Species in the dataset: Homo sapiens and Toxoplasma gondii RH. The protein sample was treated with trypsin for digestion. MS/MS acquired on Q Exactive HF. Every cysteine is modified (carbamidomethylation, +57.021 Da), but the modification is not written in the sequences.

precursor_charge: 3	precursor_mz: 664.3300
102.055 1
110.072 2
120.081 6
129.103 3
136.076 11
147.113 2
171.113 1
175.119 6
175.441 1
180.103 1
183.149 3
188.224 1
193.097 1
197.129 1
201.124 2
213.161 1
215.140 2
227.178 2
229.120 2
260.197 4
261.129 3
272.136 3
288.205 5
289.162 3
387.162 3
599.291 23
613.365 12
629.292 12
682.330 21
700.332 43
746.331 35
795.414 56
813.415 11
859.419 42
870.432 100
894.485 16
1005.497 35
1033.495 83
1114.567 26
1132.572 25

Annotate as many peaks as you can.
175.119 y1 +R | 289.162 y2 +N | 599.291 y4 +YF | 746.331 y5 +M[Oxidation] | 859.419 y6 +L | 272.136 b2 +RD | 387.162 b3 +D | 629.292 b5 +LE | 700.332 b6 +A | 813.415 b7 +L | 870.432 b8 +G | 1033.495 b9 +Y | 1132.572 b10 +V | 682.330 y5-CH4SO | 894.485 y7-CH4SO | 795.414 b7-H2O | 1114.567 b10-H2O | 1005.497 a9 | 171.113 internal LG | 201.124 internal DL-CO | 213.161 internal VL | 229.120 internal DL | 261.129 internal LM[Oxidation] | 102.055 imm. E | 120.081 imm. F | 136.076 imm. Y

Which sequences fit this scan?
RDDLEALGYVLM[Oxidation]YFNR (high, 99%)